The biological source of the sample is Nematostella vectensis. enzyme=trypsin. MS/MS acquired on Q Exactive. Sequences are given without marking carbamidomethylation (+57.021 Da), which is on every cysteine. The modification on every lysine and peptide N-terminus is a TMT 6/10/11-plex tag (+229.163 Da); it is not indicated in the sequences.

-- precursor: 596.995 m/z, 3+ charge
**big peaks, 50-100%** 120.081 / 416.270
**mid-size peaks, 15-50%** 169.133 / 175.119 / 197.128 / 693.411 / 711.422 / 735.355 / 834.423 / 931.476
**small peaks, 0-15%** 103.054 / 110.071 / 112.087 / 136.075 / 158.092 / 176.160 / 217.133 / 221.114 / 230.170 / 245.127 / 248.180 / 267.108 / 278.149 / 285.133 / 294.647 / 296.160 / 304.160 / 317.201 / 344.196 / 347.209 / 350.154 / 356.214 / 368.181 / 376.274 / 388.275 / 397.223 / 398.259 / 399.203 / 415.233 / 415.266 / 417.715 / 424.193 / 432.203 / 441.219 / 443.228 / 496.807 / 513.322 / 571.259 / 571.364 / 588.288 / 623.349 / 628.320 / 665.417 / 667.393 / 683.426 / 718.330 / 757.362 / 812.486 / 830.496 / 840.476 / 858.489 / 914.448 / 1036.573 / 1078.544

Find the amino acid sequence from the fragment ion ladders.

The 3+ precursor ion, m/z 596.995, has neutral mass 1787.963 Da.

y series, C-terminal residue first, counted from water plus a proton (19.018):
y1 175.119: +156.101 = R
y2 304.160: +129.041 = E
y3 441.219: +137.059 = H
y4 588.288: +147.069 = F
y5 735.355: +147.067 = F
y6 834.423: +99.068 = V
y7 931.476: +97.053 = P
y8 1078.544: +147.068 = F
Between the last y ion and the whole peptide (MH+): 710.43 = residues left unassigned

The b-ion series, read from the N-terminus, with a start of 1.007 (one proton):
b1 317.201: +316.194 = S with the terminal +229.16
b2 416.270: +99.069 = V
b3 513.322: +97.052 = P
b5 711.422: +198.100 = a mass that would fit P + T
b6 858.489: +147.067 = F

These singly charged ions give only part of the sequence: SVP[198.100]FPVFFHER.

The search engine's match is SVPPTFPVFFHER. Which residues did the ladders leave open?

- PT: calculated 198.100, observed 198.100
Peptide mass: 1787.956 Da (calculated).

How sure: 99%
Interpreted peaks: [(110.071, "imm H"), (112.087, "imm R-NH3"), (120.081, "imm F"), (158.092, "y1-NH3"), (169.133, "int. VP-CO"), (175.119, "y1"), (197.128, "int. VP"), (217.133, "int. FP-CO"), (221.114, "y3++"), (230.170, "whole tag"), (245.127, "int. FP"), (267.108, "int. HE"), (278.149, "int. PPT-H2O"), (285.133, "int. FH"), (294.647, "y4++"), (296.160, "int. PPT"), (304.160, "y2"), (317.201, "b1"), (344.196, "int. FPV"), (368.181, "y5++"), (388.275, "a2"), (398.259, "b2-H2O"), (416.270, "b2"), (417.715, "y6++"), (424.193, "y3-NH3"), (432.203, "int. FFH"), (441.219, "y3"), (443.228, "int. PPTF"), (513.322, "b3"), (571.259, "y4-NH3"), (588.288, "y4"), (628.320, "int. PVFFH"), (683.426, "a5"), (693.411, "b5-H2O"), (711.422, "b5"), (718.330, "y5-NH3"), (735.355, "y5"), (757.362, "int. PVFFHE"), (830.496, "a6"), (834.423, "y6"), (840.476, "b6-H2O"), (858.489, "b6"), (914.448, "y7-NH3"), (931.476, "y7"), (1078.544, "y8")]